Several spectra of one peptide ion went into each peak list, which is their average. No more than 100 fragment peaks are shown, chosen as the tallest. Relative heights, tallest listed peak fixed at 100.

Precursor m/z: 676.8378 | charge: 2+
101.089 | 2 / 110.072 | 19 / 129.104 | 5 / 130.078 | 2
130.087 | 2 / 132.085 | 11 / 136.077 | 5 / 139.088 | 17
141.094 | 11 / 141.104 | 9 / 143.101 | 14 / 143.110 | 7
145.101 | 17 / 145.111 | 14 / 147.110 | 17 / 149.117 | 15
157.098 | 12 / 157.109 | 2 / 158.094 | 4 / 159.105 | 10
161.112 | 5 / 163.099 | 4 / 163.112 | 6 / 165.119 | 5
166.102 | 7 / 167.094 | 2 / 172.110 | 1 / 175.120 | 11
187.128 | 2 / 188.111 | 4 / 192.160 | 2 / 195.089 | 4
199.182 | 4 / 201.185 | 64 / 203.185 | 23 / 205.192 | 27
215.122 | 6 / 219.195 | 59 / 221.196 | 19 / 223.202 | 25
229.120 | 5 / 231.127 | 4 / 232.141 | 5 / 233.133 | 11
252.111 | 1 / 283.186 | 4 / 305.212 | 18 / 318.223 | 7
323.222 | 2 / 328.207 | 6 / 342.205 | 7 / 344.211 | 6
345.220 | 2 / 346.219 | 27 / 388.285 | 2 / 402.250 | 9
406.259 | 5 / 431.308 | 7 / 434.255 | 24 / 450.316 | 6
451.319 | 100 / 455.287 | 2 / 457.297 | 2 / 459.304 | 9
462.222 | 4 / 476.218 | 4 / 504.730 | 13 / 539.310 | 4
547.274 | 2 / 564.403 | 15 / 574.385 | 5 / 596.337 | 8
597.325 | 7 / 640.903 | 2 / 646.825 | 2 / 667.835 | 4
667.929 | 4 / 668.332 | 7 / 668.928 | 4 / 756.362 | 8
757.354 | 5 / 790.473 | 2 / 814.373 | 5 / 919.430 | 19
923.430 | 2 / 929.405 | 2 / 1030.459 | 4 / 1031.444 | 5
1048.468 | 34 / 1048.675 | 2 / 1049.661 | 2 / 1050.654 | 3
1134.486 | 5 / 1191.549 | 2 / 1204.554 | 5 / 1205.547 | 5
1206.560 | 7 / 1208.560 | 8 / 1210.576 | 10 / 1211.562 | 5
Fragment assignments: 175.12 y1+, 232.14 y2+, 345.22 y3+, 402.25 y4+, 539.31 y5+, 596.34 y6+, 756.36 y7+, 919.43 y8+, 434.26 b1+, 597.33 b2+, 757.35 b3+, 814.37 b4+, 476.22 b5++, 504.73 b6++, 157.11 y1-H2O+, 158.09 y1-NH3+, 328.21 y3-NH3+, 406.26 a1+, 667.84 p-H2O++, 668.33 p-NH3++, 110.07 H immonium, 136.08 Y immonium, 305.21 whole tag
Proposed peptide: [+304.2054]-EYC[+57.0215]GHGIGR, 99%
Formula: C50[13C]7H89N18[15N]O17S; Calculated monoisotopic mass: 1351.6610 Da; Explained intensity: 20%; Cleavages seen: 8 of 8; From protein: Methionine aminopeptidase (map, P0AE18); Protein's organism: Escherichia coli

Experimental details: Sample origin: Escherichia coli. The data were collected using HCD fragmentation.